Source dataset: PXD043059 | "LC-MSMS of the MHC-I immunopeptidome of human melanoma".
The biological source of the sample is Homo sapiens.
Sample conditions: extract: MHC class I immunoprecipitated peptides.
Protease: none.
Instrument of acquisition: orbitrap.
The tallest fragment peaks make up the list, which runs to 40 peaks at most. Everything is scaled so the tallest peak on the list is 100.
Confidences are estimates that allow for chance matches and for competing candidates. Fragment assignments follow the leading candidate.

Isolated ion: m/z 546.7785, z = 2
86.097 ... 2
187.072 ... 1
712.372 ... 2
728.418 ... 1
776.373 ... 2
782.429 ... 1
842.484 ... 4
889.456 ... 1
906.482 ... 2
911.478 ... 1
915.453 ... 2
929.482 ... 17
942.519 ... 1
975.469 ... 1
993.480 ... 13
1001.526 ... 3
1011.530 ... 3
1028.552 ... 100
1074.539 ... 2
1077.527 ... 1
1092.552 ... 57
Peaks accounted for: y7+ 906.482 | b2+ 187.072 | b8+ 975.469 | y6-NH3+ 776.373 | y7-CH4SO+ 842.484 | y7-NH3+ 889.456 | b7-CH4SO+ 782.429 | parent+ 1092.552 | immonium L/I 86.097
Assignment: GEISRM(ox)REV
Confidence: fairly high
Modifications: oxidation on M6; Monoisotopic mass: 1091.5393 Da; Error: +2.8 ppm; Intensity explained: 33%; Backbone bonds with an ion: 2 of 8; Residues whose order the peaks leave open: G1-E2, I3-E8